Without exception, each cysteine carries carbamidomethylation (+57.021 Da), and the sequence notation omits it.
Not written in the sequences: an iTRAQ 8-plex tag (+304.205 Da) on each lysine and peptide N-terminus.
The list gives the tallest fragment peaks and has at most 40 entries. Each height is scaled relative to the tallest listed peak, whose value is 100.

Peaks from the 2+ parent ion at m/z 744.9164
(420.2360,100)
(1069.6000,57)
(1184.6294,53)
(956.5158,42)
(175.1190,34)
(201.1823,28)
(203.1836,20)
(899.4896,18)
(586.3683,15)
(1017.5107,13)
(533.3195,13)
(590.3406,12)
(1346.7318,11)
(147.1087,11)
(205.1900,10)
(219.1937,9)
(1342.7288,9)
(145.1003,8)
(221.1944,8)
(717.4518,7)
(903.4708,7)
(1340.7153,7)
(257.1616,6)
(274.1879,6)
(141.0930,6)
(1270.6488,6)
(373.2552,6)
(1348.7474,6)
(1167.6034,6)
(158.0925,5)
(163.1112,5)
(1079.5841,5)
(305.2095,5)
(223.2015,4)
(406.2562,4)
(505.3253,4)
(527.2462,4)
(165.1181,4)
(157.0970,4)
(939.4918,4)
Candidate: DIGPSENVVVR (confidence 99%)
Elemental formula: C57[13C]7H109N18[15N]O21
Theoretical neutral mass: 1487.8251 Da
Precursor mass error: -4.6 ppm
Intensity explained: 61%
Cleavages seen: 8 of 10
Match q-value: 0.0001
Protein: Phosphate regulating endopeptidase X-linked (PHEX, A0A452DU57)
Labelled peaks:
(420.2360,100) = b1+
(1069.6000,57) = y10+
(1184.6294,53) = unassigned
(956.5158,42) = y9+
(175.1190,34) = y1+
(201.1823,28) = unassigned
(203.1836,20) = unassigned
(899.4896,18) = y8+
(586.3683,15) = y5+
(1017.5107,13) = b7+
(533.3195,13) = b2+
(590.3406,12) = b3+
(1346.7318,11) = unassigned
(147.1087,11) = unassigned
(205.1900,10) = unassigned
(219.1937,9) = unassigned
(1342.7288,9) = unassigned
(145.1003,8) = unassigned
(221.1944,8) = unassigned
(717.4518,7) = unassigned
(903.4708,7) = b6+
(1340.7153,7) = unassigned
(257.1616,6) = y2-NH3+
(274.1879,6) = y2+
(141.0930,6) = unassigned
(1270.6488,6) = unassigned
(373.2552,6) = y3+
(1348.7474,6) = unassigned
(1167.6034,6) = unassigned
(158.0925,5) = y1-NH3+
(163.1112,5) = unassigned
(1079.5841,5) = unassigned
(305.2095,5) = tag ion
(223.2015,4) = unassigned
(406.2562,4) = unassigned
(505.3253,4) = a2+
(527.2462,4) = internal PSENV
(165.1181,4) = unassigned
(157.0970,4) = unassigned
(939.4918,4) = y9-NH3+

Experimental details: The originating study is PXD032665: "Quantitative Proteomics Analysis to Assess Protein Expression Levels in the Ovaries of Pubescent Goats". Biological source: Capra hircus. The sample: strain: Anhui white goat; material: ovary; itraq mix: prepubertal and pubertal ovaries. The sample was digested using trypsin. These spectra were measured on Q Exactive HF.